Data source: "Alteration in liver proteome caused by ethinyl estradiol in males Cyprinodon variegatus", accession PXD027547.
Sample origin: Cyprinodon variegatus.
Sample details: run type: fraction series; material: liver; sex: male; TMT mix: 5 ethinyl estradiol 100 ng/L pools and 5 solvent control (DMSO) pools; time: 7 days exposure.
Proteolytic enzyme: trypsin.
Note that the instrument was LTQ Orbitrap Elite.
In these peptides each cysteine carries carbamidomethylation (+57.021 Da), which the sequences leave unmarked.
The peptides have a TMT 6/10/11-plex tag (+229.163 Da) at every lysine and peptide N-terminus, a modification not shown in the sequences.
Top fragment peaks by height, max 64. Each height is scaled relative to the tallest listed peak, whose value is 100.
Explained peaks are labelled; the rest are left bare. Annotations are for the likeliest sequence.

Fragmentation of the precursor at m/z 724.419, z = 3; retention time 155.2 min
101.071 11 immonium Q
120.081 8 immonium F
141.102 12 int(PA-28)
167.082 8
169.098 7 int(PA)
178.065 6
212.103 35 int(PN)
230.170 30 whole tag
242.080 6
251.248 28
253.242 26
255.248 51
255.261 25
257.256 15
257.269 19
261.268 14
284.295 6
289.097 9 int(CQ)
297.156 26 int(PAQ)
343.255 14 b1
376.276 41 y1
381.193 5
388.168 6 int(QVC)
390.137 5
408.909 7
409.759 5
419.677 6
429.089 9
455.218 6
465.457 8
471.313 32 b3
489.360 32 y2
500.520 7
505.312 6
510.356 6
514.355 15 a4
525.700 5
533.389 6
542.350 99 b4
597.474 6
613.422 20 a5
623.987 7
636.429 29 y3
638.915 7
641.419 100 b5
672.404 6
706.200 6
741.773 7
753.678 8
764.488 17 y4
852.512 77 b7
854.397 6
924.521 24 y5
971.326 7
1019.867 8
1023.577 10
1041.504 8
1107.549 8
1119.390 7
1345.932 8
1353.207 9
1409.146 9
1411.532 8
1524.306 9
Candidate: LGAAVPNPAQVCQFLK
Confidence: near certain, 99%
Alternative assignments: none
PTMs: only the fixed ones
Elemental formula: C93[13C]8H165N23[15N]2O25S
Calculated mass: 2170.2338 Da
Explained intensity: 60%
Cleavages seen: 10 of 15
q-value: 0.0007
Order taken from the database: G2-A3, P6-N7, P8-V11